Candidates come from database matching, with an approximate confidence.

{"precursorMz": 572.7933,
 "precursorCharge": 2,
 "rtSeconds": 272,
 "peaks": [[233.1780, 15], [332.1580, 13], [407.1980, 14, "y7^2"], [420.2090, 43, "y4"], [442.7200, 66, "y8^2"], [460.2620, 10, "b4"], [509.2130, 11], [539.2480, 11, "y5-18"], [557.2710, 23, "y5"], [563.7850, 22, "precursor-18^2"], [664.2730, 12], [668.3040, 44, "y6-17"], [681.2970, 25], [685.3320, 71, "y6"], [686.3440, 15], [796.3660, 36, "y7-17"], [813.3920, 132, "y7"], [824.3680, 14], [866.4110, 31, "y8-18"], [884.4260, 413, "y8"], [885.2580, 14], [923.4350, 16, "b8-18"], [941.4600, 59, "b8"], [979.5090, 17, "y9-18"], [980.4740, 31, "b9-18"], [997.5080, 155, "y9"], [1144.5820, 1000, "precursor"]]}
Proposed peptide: FLAQQHSEGK, 99%
Modifications: none; Theoretical neutral mass: 1143.5673 Da; Precursor mass error: +4.2 ppm; Bonds covered: 7 of 9; Stretches of unproven order: S7-E8, G9-K10

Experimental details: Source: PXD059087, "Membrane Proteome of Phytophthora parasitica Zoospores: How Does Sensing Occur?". Species of origin: Phytophthora nicotianae. Conditions of this sample: material: zoospore flagella membrane fraction; time: zoospore stage; medium: V8 liquid medium, then 2% water agar for 7 days, zoospores released in water; extract: membrane-enriched (Mem-PER), SDS-PAGE gel band in-gel tryptic digest. The protease used was trypsin. Instrument of acquisition: timsTOF Pro.